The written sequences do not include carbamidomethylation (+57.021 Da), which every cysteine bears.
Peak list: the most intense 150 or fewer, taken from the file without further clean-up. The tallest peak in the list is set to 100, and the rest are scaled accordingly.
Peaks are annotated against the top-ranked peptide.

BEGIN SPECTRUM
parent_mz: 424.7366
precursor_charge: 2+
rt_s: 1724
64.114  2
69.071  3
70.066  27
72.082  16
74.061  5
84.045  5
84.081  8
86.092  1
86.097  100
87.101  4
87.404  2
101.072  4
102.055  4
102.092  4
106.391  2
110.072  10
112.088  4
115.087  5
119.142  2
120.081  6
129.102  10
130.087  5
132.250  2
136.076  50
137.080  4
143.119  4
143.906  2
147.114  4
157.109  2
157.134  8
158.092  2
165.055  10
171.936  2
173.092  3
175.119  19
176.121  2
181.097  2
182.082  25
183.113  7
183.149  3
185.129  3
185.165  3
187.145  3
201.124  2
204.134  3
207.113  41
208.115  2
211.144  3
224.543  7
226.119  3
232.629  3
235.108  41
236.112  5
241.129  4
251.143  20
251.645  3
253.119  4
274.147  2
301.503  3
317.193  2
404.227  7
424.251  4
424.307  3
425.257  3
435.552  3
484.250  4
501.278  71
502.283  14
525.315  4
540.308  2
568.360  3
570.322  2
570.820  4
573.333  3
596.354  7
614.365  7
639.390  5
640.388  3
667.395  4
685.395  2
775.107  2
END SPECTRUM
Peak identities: 175.119 [y1], 317.193 [y3], 404.227 [y4], 501.278 [y5], 251.143 [y5^2+], 614.365 [y6], 685.395 [y7], 235.108 [b2], 157.109 [y1-H2O], 158.092 [y1-NH3], 484.250 [y5-NH3], 596.354 [y6-H2O], 667.395 [y7-H2O], 207.113 [a2], 157.134 [int AI-CO], 183.149 [int IP-CO], 185.129 [int AI], 211.144 [int IP], 70.066 [imm P], 86.097 [imm L/I], 112.088 [imm R-NH3], 136.076 [imm Y], 87.101 [imm L/I 13C], 137.080 [imm Y 13C], 176.121 [y1 13C], 208.115 [a2 13C], 236.112 [b2 13C], 251.645 [y5^2+ 13C], 502.283 [y5 13C]
Likeliest peptide: YAIPSAAR [firm, 99%]
PTMs: none; Molecular formula: C38H61N11O11; Monoisotopic mass: 847.4552 Da; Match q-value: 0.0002; Protein match: ROK family transcriptional regulator (OGH68_29055, A0ABY6IDM1); Position in protein: 348-355; Organism: Streptomyces peucetius

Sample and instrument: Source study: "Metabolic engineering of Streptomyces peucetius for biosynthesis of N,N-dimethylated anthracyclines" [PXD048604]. The sample comes from Streptomyces peucetius subsp. caesius. The protease here was trypsin. MS instrument: Q Exactive HF | fragmentation: HCD.